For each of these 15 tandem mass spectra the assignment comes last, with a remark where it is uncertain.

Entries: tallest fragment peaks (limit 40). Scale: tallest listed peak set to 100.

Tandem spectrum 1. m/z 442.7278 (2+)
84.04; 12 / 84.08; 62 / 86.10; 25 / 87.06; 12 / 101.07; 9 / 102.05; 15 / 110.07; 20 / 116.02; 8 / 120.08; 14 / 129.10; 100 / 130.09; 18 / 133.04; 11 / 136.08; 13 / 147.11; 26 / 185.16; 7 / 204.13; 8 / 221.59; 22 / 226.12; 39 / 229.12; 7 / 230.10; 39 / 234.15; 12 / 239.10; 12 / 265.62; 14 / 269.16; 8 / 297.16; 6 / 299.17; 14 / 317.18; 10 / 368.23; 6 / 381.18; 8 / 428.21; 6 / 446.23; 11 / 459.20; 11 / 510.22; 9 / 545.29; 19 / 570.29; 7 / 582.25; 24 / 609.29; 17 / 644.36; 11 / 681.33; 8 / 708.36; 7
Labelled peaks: {"y1 +K": 147.11, "b3 +KDH": 381.18, "b5 +IN[Deamidated]": 609.29, "y1-18": 129.10, "y1-17": 130.09, "b2-18": 226.12, "E-18 immonium": 84.04, "K-17 immonium": 84.08, "L/I immonium": 86.10, "E immonium": 102.05, "H immonium": 110.07}
Assignment: KDHIN[Deamidated]EK
Match probability: 99%

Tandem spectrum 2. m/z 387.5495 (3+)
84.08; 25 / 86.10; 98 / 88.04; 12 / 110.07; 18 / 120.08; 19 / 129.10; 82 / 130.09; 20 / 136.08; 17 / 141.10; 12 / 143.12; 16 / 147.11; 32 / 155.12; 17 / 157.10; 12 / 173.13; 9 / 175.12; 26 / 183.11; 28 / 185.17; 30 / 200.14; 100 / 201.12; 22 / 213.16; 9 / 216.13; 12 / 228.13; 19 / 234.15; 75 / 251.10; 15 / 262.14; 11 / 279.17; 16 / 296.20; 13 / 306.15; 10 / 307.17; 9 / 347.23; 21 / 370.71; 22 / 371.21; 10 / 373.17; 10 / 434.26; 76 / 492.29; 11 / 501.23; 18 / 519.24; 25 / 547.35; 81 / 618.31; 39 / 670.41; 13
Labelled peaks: none
Assignment: unidentified

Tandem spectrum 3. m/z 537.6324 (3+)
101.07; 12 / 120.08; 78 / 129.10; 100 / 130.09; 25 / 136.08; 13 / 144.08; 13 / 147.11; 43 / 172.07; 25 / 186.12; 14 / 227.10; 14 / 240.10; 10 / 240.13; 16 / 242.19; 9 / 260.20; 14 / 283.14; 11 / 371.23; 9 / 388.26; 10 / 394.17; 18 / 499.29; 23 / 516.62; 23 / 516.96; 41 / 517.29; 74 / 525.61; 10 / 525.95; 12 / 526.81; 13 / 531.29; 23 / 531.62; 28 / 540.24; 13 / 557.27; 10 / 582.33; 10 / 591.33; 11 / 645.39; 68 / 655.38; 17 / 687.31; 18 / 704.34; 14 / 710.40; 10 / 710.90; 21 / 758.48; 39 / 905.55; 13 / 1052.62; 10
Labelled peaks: {"y1 +K": 147.11, "y2 +L": 260.20, "y3 +Q": 388.26, "y4 +E": 517.29, "y5 +K": 645.39, "y6 +L": 758.48, "y7 +F": 905.55, "y8 +F": 1052.62, "y8^2": 526.81, "y9^2 +E": 591.33, "y10^2 +K": 655.38, "y1-18": 129.10, "y1-17": 130.09, "y2-18": 242.19, "y3-17": 371.23, "y4-18": 499.29, "y9-18^2": 582.33, "y11-18^2": 710.90, "p-17^3": 531.29, "Q immonium": 101.07, "F immonium": 120.08, "p-17^3 isotope": 531.62}
Assignment: [Acetyl]-QQ[Deamidated]KEFFLKEQLK via the M+2 peak
Match probability: 55%
Alternatives: [Acetyl]-Q[Deamidated]QKEFFLKEQLK via the M+2 peak [30%]; none of these [15%]

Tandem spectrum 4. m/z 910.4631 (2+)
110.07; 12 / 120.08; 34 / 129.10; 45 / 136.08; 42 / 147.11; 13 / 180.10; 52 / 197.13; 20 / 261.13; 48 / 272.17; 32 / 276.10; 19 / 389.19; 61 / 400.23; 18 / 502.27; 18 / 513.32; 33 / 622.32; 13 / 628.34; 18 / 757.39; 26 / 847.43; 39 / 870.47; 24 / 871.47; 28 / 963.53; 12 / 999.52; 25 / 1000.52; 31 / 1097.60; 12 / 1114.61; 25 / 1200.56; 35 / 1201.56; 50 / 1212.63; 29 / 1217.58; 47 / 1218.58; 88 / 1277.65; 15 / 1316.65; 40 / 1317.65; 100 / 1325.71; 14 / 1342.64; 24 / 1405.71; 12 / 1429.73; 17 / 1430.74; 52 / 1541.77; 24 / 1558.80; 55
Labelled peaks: none
Assignment: not identified

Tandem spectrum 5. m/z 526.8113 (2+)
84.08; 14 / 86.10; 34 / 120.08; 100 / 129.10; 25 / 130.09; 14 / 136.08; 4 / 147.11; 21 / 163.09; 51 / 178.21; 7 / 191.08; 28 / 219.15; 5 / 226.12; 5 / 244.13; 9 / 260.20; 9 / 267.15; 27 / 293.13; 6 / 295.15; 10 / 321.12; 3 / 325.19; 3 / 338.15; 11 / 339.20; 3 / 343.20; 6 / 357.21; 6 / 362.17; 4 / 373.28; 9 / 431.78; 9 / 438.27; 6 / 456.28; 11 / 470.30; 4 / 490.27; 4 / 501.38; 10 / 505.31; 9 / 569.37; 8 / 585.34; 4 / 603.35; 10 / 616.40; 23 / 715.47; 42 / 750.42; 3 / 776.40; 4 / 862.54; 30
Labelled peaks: {"y1 +K": 147.11, "y2 +I": 260.20, "y3 +L": 373.28, "y4 +K": 501.38, "y5 +D": 616.40, "y6 +V": 715.47, "y7 +F": 862.54, "y7^2": 431.78, "y1-18": 129.10, "y1-17": 130.09, "int(DK)": 244.13, "int(VDK)": 343.20, "int(DKL)": 357.21, "int(FVD)": 362.17, "int(VDKL)": 456.28, "int(DKLI)": 470.30, "int(FVDK)": 490.27, "K-17 immonium": 84.08, "L/I immonium": 86.10, "F immonium": 120.08}
Assignment: [Acetyl]-FFVDKLIK via the M+1 peak
Match probability: 90%

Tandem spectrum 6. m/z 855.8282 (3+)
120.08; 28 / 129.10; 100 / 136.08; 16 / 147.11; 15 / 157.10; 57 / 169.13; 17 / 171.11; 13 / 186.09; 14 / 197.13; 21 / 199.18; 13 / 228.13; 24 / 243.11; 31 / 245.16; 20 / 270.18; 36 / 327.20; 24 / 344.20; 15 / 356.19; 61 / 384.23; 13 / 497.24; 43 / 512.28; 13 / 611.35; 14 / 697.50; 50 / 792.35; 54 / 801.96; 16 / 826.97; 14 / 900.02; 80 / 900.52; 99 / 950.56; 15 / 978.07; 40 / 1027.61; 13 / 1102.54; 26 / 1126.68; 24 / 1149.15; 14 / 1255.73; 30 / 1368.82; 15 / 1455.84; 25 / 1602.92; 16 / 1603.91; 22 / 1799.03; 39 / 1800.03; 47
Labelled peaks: none
Assignment: no reliable match

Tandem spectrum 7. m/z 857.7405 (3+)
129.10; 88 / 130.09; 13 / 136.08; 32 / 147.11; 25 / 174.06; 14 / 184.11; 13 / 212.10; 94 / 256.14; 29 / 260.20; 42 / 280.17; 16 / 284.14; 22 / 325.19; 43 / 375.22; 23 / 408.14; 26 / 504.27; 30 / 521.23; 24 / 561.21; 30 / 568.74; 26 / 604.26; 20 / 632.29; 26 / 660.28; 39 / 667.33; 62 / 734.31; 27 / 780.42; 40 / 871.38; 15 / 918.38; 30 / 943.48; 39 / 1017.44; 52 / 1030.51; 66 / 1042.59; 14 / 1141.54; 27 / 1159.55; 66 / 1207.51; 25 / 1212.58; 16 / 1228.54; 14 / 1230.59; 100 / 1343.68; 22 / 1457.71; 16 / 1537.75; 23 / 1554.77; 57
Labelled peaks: none
Assignment: none found

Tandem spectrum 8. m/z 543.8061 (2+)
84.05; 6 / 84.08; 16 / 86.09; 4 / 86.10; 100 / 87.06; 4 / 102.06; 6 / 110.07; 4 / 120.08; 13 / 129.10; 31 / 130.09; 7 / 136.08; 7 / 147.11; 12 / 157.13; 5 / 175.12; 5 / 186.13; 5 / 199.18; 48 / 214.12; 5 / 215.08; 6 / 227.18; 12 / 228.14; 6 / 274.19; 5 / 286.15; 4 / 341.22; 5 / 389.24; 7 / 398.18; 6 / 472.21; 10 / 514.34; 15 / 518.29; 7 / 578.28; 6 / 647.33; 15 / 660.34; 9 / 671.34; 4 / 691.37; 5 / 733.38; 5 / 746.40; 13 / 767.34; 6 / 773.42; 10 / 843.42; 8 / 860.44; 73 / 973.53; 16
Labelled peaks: {"y1 +K": 147.11, "y6": 746.40, "y7 +N": 860.44, "y8 +I": 973.53, "b2 +II": 227.18, "b3 +N": 341.22, "y1-18": 129.10, "y1-17": 130.09, "y7-17": 843.42, "a2": 199.18, "int(IN)": 228.14, "int(NN[Deamidated]LE)": 472.21, "E-18 immonium": 84.05, "K-17 immonium": 84.08, "L/I immonium": 86.10, "N immonium": 87.06, "E immonium": 102.06}
Assignment: IINNN[Deamidated]LEKK
Match probability: 55%
Alternatives: IINN[Deamidated]NLEKK [35%]
The peaks do not settle the modification site.

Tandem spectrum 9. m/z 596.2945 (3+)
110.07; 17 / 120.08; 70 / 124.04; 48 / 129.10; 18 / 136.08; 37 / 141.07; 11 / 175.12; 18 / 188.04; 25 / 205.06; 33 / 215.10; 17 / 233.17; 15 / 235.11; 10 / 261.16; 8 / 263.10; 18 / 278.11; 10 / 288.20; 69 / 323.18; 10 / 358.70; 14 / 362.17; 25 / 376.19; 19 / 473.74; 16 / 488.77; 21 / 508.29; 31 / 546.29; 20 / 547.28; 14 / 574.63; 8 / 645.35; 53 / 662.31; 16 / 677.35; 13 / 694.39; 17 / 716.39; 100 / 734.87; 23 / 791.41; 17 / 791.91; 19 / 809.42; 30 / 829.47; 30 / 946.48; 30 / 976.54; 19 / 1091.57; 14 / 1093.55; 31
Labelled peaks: {"y1 +R": 175.12, "y2 +L": 288.20, "y5 +YKD": 694.39, "y6 +D": 809.42, "y7 +H": 946.48, "y7^2": 473.74, "y8 +F": 1093.55, "y8^2": 547.28, "y10^2 +FI": 677.35, "y11^2 +D": 734.87, "y12^2 +I": 791.41, "b2 +GM[Oxidation]": 205.06, "b2-64": 141.07, "p-64^3": 574.63, "int(FI-28)": 233.17, "int(DF-28)": 235.11, "int(FI)": 261.16, "int(DF)": 263.10, "int(IDF)": 376.19, "H immonium": 110.07, "F immonium": 120.08, "Y immonium": 136.08, "y12^2 isotope": 791.91}
Assignment: GM[Oxidation]IDFIFHDYKDLR via the M+1 peak
Match probability: 99%

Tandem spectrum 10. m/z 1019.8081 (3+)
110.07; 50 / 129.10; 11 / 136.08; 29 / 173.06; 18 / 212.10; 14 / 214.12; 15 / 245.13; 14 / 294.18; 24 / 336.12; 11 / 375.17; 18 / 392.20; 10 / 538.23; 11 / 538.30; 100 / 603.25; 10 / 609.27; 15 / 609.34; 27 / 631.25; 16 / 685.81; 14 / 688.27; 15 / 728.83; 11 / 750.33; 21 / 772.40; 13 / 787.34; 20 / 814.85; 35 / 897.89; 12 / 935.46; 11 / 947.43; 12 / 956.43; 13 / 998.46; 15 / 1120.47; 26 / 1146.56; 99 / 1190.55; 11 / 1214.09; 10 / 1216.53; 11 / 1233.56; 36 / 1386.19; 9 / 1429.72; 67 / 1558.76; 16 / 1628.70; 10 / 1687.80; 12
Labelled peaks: none
Assignment: not identified

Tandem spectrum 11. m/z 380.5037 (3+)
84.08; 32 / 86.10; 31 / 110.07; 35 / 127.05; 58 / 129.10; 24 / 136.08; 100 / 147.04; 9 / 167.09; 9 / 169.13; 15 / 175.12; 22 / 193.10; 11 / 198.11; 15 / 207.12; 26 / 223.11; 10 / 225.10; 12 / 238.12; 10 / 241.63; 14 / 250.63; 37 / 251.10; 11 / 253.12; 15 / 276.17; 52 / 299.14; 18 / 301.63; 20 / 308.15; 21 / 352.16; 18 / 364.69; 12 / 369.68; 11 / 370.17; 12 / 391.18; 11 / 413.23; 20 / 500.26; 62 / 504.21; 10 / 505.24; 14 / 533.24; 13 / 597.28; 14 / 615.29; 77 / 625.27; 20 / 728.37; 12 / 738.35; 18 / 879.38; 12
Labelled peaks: none
Assignment: no confident match

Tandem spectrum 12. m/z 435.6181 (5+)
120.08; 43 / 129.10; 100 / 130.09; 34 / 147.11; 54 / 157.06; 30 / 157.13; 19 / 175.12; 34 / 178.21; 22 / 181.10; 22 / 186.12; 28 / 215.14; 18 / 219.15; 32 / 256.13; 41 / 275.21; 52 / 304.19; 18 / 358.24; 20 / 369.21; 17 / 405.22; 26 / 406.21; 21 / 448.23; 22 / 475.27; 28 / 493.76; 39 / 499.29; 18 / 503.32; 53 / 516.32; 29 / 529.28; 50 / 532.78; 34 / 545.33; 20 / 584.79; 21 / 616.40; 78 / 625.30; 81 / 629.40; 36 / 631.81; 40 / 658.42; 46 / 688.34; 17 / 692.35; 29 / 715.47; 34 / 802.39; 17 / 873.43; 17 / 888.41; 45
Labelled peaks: none
Assignment: no reliable match

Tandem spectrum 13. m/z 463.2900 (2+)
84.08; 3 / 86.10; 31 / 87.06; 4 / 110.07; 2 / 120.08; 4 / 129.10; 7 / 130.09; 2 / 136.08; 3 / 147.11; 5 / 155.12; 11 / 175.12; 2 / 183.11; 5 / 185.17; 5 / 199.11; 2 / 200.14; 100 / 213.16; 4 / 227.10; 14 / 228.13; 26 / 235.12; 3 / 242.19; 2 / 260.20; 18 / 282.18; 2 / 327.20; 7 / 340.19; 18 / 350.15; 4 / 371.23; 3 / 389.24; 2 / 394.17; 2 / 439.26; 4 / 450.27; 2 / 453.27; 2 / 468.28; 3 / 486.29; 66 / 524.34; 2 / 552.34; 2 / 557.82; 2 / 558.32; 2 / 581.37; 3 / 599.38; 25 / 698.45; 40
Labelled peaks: none
Assignment: unassigned

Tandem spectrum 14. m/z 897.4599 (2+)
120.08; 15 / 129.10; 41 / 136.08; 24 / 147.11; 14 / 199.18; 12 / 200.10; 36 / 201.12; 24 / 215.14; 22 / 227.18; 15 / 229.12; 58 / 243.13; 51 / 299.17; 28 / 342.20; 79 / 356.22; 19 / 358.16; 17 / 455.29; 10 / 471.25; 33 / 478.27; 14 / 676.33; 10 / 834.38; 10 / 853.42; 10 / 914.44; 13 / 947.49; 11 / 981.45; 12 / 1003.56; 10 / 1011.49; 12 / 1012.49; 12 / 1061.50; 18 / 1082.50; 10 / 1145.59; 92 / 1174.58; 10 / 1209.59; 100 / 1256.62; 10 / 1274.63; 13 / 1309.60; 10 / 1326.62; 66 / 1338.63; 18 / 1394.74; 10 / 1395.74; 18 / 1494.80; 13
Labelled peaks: {"y1 +K": 147.11, "y4 +SLM": 478.27, "y7 +LM[Oxidation]D": 853.42, "y9 +SA": 1011.49, "y11 +PT": 1209.59, "y12 +E": 1338.63, "b2 +ID": 229.12, "b3 +I": 342.20, "b4 +L": 455.29, "y1-18": 129.10, "y6-64": 676.33, "y9-64": 947.49, "y11-64": 1145.59, "y12-64": 1274.63, "a2": 201.12, "int(ILE)": 356.22, "int(DILE)": 471.25, "y9 isotope": 1012.49}
Assignment: IDILEPTSALM[Oxidation]DSLMK via the M+1 peak
Match probability: 98%

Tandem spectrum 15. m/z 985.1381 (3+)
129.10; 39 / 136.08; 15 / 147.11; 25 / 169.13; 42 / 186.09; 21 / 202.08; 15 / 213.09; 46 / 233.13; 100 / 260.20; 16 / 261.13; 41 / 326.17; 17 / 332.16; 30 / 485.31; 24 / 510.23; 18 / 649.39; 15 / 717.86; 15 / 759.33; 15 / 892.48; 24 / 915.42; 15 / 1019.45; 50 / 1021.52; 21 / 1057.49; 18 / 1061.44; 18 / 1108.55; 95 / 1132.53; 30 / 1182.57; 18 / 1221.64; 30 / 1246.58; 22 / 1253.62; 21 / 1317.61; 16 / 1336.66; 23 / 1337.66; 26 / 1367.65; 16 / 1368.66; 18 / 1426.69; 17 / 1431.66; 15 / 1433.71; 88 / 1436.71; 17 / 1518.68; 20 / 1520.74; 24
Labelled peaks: {"y1 +K": 147.11, "y2 +L": 260.20, "y5 +FEL": 649.39, "y7 +NE": 892.48, "y8 +E": 1021.52, "y9 +S": 1108.55, "y10 +I": 1221.64, "y11 +D": 1336.66, "y12 +P": 1433.71, "y13 +S": 1520.74, "b2 +M[Oxidation]I": 261.13, "b3 +A": 332.16, "b9": 1019.45, "b9^2": 510.23, "b10 +I": 1132.53, "b11 +N": 1246.58, "b12 +A": 1317.61, "b13 +N": 1431.66, "b14 +S": 1518.68, "y1-18": 129.10, "b11-64": 1182.57, "b12-64": 1253.62, "b13-64": 1367.65, "a2": 233.13, "int(NA)": 186.09, "int(NS)": 202.08, "int(PD)": 213.09, "int(PDI)": 326.17, "y11 isotope": 1337.66, "b13-64 isotope": 1368.66}
Assignment: M[Oxidation]IAN[Deamidated]GRETEINANSPDISENEFELLK via the M+2 peak
Match probability: 99%

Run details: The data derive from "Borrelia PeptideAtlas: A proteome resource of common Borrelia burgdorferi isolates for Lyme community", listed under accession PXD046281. Sampled organism(s): Borreliella burgdorferi.